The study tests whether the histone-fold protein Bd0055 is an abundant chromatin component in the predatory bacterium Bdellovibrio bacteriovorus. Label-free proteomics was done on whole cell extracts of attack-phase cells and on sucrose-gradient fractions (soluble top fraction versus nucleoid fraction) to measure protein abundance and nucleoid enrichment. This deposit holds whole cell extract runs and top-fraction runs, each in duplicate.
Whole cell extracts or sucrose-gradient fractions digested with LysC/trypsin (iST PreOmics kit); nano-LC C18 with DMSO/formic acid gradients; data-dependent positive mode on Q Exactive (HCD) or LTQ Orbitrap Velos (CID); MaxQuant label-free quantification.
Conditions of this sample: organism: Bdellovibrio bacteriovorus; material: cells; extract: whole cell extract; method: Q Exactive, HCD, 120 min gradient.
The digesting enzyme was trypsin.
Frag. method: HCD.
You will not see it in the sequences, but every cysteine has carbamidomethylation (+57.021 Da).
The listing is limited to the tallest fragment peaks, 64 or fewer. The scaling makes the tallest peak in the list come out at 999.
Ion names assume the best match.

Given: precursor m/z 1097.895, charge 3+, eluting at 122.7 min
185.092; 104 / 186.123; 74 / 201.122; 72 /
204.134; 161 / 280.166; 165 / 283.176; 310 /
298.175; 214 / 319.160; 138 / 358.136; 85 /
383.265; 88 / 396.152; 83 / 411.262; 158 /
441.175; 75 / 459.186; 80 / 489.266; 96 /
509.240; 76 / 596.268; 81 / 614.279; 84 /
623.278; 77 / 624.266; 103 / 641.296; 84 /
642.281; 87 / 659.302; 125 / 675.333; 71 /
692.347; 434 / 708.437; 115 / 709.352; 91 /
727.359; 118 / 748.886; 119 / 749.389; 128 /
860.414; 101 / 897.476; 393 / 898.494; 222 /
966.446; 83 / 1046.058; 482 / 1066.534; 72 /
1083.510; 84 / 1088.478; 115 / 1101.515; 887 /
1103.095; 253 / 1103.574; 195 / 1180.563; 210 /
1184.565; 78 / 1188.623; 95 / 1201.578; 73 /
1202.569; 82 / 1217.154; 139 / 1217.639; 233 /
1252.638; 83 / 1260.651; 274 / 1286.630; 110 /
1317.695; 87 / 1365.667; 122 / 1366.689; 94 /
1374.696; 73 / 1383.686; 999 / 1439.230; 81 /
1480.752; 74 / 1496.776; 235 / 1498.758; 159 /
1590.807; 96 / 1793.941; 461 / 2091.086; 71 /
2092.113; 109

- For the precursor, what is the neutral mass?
  3290.663 Da, which is the difference m/z − 1.00728 multiplied by 3.

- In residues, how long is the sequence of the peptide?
  Length: 36 residues.

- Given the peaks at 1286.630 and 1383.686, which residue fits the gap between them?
  They sit 97.056 apart, and that matches proline (P) (residue mass 97.053).

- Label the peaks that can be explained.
  * 204.134 = y2
* 319.160 = y3
* 489.266 = y5
* 675.333 = y7
* 860.414 = y10
* 1101.515 = y13
* 1286.630 = y15
* 1383.686 = y16
* 692.347 = y16++
* 1496.776 = y17
* 748.886 = y17++
* 1793.941 = y20
* 897.476 = y20++
* 2091.086 = y23
* 1046.058 = y23++
* 1188.623 = y26++
* 1217.154 = y27++
* 1260.651 = y28++
* 1374.696 = y30++
* 201.122 = b2
* 659.302 = b7
* 1088.478 = b12
* 1201.578 = b13
* 1498.758 = b16
* 186.123 = y2-H2O
* 1083.510 = y13-H2O
* 1365.667 = y16-H2O
* 641.296 = b7-H2O
* 642.281 = b7-NH3
* 1184.565 = b13-NH3
* 1480.752 = b16-H2O
* 185.092 = int(PS)
* 280.166 = int(LPS-H2O)
* 283.176 = int(PGK)
* 298.175 = int(LPS)
* 358.136 = int(NGAD)
* 411.262 = int(LPSL)
* 749.389 = y17++ 13C

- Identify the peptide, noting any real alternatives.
    LSTNGADLSGGDLPSLPSILPGKPGSGGAGEAVDGK	firm

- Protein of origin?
  Uncharacterized protein (Bd0524, Q6MQE6, Bdellovibrio bacteriovorus), residues 300 to 335; the same sequence is also encoded elsewhere (other genes: 1).

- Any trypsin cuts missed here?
  Count: 0.

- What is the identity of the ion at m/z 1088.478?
  That peak, m/z 1088.478, is b12: the first 12 residues (LSTNGADLSGGD), charge 1+.

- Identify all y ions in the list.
  y2, y3, y5, y7, y10, y13, y15, y16, y17, y20, y23, y26, y27, y28 and y30.